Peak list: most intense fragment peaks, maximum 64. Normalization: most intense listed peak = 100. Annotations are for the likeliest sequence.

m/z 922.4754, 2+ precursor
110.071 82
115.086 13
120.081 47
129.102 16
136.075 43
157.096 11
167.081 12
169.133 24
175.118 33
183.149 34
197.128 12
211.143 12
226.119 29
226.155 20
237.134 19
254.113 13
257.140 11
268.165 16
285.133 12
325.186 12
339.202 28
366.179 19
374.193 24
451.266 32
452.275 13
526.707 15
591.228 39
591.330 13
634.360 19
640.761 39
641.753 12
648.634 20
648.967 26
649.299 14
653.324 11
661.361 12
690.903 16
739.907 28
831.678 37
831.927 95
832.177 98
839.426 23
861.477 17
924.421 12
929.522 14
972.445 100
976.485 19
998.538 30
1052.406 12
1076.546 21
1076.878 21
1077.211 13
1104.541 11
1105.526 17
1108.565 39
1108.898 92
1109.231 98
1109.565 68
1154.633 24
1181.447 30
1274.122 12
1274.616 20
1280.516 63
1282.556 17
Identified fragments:
175.118  y1
661.361  y6
861.477  y8
998.538  y9
1154.633  y11
739.907  y14^2
110.071  immonium H
120.081  immonium F
Peptide: MSFPVQGVHTVAQTVSR
Match confidence: likely, 75%
Precursor neutral mass: 1842.936 Da

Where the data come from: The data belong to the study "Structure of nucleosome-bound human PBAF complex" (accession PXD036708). Source organism: Homo sapiens. Recorded for this sample: strain: Expi293F; material: purified recombinant PBAF complex bound to acetylated nucleosome; treatment: DSS cross-linking with ADP-BeF3. Enzymatic digestion was performed using trypsin. Instrument and fragmentation method: Q Exactive, HCD.